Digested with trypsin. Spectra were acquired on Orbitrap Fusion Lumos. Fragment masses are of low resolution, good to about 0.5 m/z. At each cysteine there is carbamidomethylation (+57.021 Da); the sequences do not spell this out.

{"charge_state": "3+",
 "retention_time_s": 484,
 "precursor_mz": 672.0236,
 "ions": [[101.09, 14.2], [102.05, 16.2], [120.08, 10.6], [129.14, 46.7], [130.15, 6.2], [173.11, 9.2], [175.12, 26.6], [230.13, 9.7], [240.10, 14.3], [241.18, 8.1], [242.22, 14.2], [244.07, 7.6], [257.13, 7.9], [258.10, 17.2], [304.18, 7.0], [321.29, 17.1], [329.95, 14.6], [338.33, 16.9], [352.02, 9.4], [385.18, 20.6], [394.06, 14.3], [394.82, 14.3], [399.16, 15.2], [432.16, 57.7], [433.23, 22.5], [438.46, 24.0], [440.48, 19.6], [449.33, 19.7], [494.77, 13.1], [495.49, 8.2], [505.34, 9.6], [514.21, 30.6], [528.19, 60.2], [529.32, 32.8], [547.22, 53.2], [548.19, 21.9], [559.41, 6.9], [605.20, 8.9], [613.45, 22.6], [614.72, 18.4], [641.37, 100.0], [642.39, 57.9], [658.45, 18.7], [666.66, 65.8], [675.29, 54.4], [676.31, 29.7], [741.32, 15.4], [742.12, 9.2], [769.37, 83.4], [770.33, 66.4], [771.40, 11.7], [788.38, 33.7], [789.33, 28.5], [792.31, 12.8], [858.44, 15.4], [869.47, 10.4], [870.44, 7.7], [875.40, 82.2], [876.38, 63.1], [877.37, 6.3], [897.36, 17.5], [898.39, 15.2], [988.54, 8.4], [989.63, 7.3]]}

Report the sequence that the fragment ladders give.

The neutral mass of the precursor (m/z 672.0236, 3+) is 2013.049 Da.

The y-ion series, read from the C-terminus, with a start of 19.018 (water plus a proton):
y1 175.12: +156.10 = R
y2 304.18: +129.06 = E
y3 432.16: +127.98 = K/Q
y4 547.22: +115.06 = D
y5 675.29: +128.07 = K/Q
y6 788.38: +113.09 = L/I
y7 875.40: +87.02 = S
y8 988.54: +113.14 = L/I
Interval from the last y ion to the full peptide (MH+): 1025.52 = a gap of unknown composition

From the N-terminus, the b series, with one proton (1.007) as its origin:
b? 399.16: +398.15 = a gap of unknown composition
b? 528.19: +129.03 = E
b? 641.37: +113.18 = L/I
b? 769.37: +128.00 = K/Q
b? 897.36: +127.99 = K/Q

Between the cleavages of b 897.36 and y 988.54, by the precursor mass: 129.16 = E

Reading, N- to C-terminus: {398.15}EL(K/Q)(K/Q)ELSL(K/Q)D(K/Q)ER (unresolved stretches are given as masses). Any L could be I.

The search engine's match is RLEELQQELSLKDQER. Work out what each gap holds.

398.15 = RLE (calculated 398.228)
The peptide's calculated mass is 2013.049 Da.

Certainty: firm, 99%
Labelled peaks: a(1) at 129.14; y(1) at 175.12; a(2) at 242.22; y(2) at 304.18; b(5)^2 at 321.29; y(5)^2 at 338.33; b(6)^2 at 385.18; y(6)^2 at 394.82; b(3) at 399.16; y(3) at 432.16; y(3) M+1 at 433.23; b(7)^2 at 449.33; y(8)^2 at 494.77; b(8)^2 at 514.21; b(4) at 528.19; y(4) at 547.22; y(4) M+1 at 548.19; y(9)^2 at 559.41; b(5) at 641.37; y(5) at 675.29; y(5) M+1 at 676.31; b(6) at 769.37; y(6) at 788.38; a(7) at 869.47; y(7) at 875.40; b(7) at 897.36; y(8) at 988.54